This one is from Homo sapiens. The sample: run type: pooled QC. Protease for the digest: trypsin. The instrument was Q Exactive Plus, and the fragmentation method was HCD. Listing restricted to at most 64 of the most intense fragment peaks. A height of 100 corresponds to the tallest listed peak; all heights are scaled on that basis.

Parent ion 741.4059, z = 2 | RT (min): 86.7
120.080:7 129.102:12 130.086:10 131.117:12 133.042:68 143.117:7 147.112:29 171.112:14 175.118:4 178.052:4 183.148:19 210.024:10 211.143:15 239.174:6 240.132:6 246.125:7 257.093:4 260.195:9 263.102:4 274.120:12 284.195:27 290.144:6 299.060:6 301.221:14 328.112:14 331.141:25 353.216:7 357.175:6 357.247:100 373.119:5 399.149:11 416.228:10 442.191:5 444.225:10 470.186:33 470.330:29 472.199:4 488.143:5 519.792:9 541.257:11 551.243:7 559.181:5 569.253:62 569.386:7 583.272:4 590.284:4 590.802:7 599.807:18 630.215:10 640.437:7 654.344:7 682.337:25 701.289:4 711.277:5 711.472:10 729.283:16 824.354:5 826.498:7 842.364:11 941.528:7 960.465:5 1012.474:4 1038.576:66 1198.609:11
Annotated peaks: 357.247 -> y3 | 133.042 -> Imm-C(cam) | 1038.576 -> y10 | 569.253 -> int. PDDAAV | 470.186 -> int. PDDAA | 470.330 -> y4 | 147.112 -> y1 | 284.195 -> b3 | 331.141 -> int. GIC(cam) | 183.148 -> int. IP-CO | 599.807 -> y11++ | 211.143 -> int. IP | 328.112 -> int. PDD | 171.112 -> b2 | 129.102 -> y1-H2O | 274.120 -> int. IC(cam) | 1198.609 -> y11 | 399.149 -> int. PDDA | 842.364 -> b8 | 130.086 -> y1-NH3 | 444.225 -> b4 | 711.472 -> y7 | 416.228 -> a4 | 519.792 -> y10++ | 260.195 -> y2 | 640.437 -> y6 | 590.802 -> y11-H2O++ | 246.125 -> int. IC(cam)-CO | 143.117 -> a2 | 826.498 -> y8 | 941.528 -> y9 | 357.175 -> int. DAAV | 488.143 -> int. C(cam)PDD | 824.354 -> b8-H2O | 1012.474 -> b10
Suggested sequence: LGIC(cam)PDDAAVIPIK
Match confidence: firm, 99%
Bond coverage: 11 of 13
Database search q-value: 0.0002
Protein's organism: Homo sapiens
Order taken from the database: L1-G2, A9-V10